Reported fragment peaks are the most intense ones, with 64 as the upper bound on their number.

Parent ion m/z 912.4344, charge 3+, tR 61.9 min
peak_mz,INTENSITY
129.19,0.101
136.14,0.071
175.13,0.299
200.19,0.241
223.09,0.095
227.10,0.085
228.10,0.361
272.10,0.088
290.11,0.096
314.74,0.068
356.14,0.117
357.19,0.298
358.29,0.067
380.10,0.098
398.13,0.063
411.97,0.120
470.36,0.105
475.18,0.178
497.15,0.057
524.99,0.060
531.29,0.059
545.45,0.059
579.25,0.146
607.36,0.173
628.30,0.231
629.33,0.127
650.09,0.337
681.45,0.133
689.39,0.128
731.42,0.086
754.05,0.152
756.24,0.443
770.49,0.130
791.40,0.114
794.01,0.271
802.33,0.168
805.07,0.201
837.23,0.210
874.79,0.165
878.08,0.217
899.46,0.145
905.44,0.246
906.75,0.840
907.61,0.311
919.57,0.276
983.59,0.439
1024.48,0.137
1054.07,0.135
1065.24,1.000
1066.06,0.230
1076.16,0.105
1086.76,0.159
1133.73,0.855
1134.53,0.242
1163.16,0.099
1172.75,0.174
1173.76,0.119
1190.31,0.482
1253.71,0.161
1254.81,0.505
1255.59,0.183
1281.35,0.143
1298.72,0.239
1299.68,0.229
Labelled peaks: y1 at 175.13; y2 at 290.11; y9 at 905.44; y14^2 at 754.05; y17^2 at 919.57; y18^2 at 983.59; y19^2 at 1065.24; y20^2 at 1133.73; y20^3 at 756.24; y21^2 at 1190.31; y22^2 at 1254.81; b2 at 228.10; b3 at 357.19; b4 at 470.36; b5 at 607.36; b6 at 770.49; b23^2 at 1281.35; y2-H2O at 272.10; a2 at 200.19; y23^3 or y16-H2O^2 at 874.79; p-H2O^3 at 906.75; immonium Y at 136.14; b3 iso1 at 358.29
Candidate peptides:
* NLELHYQAFLRDSQDAGGFGPEDR, probability 90%
Mods: none | Molecular formula: C119H175N35O40 | Monoisotopic mass: 2734.2736 Da | Intensity explained: 55% | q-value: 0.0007 | Source protein: Plectin (Plec, Q9QXS1) | Organism: Mus musculus | Observed mass: 2734.281 Da | Order not fixed by the main ion series: N1-L2, A8-L10, R11-D15, A16-E22

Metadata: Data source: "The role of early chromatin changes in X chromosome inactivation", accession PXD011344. The sample originates from Mus musculus. Recorded for this sample: strain: TX1072 female embryonic stem cell line or derived clone; material: embryonic stem cell nuclear extract; extract: anti-FLAG immunoprecipitation, on-bead digest. The sample was digested using trypsin. The measurements used Orbitrap Fusion as the mass spectrometer and HCD for fragmentation. Fragment m/z values are accurate only to about 0.5.